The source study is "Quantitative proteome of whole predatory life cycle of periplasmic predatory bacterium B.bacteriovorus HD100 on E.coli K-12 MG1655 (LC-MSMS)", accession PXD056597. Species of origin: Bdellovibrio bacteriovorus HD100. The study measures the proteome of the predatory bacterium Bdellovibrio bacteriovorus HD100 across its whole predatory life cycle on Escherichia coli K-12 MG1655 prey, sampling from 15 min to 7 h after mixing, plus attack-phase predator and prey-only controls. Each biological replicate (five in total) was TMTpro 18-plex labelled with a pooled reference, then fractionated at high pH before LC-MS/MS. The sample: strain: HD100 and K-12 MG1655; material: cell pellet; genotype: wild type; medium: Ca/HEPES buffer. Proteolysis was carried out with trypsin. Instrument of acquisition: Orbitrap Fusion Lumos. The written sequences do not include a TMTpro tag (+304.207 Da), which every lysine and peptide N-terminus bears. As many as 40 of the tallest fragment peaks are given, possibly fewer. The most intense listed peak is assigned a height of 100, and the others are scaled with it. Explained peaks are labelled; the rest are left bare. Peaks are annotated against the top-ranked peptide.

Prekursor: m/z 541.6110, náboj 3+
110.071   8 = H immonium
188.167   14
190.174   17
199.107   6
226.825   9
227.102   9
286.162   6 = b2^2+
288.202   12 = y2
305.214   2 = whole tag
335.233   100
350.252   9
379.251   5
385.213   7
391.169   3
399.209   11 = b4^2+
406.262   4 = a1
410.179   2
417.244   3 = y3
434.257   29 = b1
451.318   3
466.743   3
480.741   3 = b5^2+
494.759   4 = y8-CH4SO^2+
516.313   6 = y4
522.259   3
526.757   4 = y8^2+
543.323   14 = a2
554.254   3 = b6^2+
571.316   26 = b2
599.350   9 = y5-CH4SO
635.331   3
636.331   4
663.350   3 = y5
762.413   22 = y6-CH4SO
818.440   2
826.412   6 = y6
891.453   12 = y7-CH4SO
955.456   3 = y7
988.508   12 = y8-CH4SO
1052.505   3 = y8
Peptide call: EHPEYM[+15.9949]VELR (prob. 0.99)
Elemental formula: C65[13C]7H112N16[15N]2O22S | Calculated mass: 1621.8095 Da | Error: +1.0 ppm | Bonds covered: 8 of 9 | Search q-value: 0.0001 | Protein match: Protein RecA (recA, P62212) | Neutral mass: 1621.811 Da